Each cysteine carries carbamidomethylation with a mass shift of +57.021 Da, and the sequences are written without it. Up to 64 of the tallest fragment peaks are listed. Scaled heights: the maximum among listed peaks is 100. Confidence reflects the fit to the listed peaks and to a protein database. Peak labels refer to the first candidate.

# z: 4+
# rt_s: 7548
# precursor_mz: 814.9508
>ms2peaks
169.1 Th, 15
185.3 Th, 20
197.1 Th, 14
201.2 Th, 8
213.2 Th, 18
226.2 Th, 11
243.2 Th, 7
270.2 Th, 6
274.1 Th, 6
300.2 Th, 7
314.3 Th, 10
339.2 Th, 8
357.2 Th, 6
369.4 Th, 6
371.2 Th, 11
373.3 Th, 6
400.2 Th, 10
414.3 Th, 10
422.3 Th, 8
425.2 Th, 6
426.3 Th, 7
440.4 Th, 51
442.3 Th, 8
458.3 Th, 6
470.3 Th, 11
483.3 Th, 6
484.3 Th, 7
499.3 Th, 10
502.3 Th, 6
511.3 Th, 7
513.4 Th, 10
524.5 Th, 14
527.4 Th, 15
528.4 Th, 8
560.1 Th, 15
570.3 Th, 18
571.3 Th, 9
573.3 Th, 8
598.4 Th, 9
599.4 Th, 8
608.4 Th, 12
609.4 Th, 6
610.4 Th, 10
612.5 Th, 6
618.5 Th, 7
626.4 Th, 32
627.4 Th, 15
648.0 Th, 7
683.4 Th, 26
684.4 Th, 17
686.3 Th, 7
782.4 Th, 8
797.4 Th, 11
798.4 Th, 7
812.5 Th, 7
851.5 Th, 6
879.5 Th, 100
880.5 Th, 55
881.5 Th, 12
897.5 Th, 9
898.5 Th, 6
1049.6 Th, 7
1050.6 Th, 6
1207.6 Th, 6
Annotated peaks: no assignments
Candidates, best first: unknown

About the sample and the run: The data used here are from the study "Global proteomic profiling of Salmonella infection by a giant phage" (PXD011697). Sample from Salmonella phage SPN3US. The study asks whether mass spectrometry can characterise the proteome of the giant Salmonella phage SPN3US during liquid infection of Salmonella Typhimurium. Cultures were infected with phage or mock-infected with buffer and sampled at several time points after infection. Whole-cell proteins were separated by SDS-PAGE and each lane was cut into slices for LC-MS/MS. Recorded for this sample: material: cells; medium: M9CA medium with glucose. Peptides were produced with trypsin as the protease. Instrument for these spectra: Orbitrap Fusion Lumos. Fragment masses are of low resolution, good to about 0.5 m/z.